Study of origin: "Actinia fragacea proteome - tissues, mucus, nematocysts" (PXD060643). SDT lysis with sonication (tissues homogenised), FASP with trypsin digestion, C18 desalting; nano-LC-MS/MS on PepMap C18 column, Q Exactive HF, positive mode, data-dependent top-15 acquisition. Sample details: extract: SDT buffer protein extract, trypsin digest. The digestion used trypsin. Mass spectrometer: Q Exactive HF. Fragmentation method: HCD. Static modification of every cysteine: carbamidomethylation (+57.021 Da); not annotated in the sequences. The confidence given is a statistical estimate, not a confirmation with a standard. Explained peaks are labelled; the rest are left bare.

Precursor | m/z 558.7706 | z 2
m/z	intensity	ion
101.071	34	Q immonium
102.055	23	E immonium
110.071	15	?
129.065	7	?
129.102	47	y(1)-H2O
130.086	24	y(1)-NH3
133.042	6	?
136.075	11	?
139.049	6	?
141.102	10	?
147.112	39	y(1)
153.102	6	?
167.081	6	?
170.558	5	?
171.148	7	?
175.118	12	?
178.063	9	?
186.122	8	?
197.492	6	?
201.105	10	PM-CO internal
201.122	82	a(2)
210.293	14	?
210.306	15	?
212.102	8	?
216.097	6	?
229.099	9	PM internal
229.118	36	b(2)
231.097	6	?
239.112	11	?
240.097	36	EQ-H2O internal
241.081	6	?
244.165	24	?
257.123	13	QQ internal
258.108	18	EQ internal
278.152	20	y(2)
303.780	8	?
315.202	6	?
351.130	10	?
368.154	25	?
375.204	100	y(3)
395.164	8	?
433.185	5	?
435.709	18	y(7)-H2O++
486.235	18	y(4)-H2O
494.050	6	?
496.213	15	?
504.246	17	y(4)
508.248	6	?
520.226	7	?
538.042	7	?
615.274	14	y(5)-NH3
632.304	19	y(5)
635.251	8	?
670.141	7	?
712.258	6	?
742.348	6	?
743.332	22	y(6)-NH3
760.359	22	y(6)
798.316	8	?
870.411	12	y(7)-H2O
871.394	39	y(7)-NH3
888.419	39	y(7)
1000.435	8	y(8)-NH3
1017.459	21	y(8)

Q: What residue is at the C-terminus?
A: K = lysine.

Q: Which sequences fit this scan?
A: VEQQQEPMK 0.99

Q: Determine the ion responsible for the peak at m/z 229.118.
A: The signal at m/z 229.118 corresponds to b(2), namely the first 2 residues (VE), charge 1+.

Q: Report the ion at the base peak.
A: For m/z 375.204, the assignment is y(3): the last 3 residues (PMK), charge 1+.

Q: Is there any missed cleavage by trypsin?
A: No missed cleavages.